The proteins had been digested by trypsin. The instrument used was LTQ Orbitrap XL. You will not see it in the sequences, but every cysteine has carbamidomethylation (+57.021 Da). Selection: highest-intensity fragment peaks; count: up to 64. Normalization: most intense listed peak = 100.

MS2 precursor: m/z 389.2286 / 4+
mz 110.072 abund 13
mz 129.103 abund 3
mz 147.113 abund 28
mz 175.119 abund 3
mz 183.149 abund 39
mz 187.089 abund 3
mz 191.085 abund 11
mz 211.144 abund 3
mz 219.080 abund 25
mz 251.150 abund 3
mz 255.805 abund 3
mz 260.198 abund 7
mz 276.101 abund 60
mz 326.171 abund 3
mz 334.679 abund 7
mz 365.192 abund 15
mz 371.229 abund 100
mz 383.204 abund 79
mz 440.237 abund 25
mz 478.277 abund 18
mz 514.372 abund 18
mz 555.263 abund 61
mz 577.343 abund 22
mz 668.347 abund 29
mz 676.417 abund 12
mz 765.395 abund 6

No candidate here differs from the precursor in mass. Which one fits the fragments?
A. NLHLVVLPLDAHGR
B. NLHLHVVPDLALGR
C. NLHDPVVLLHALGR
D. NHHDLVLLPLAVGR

A fits best.

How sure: 0.99
Interpreted peaks: 110.072 [imm H], 175.119 [y_1], 183.149 [LP-CO internal], 211.144 [LP internal], 251.150 [LH internal], 255.805 [y_7+++], 326.171 [PLD internal], 334.679 [y_6++], 365.192 [b_3], 383.204 [y_7++], 440.237 [y_4], 478.277 [b_4], 555.263 [y_5], 577.343 [b_5], 668.347 [y_6], 676.417 [b_6], 765.395 [y_7]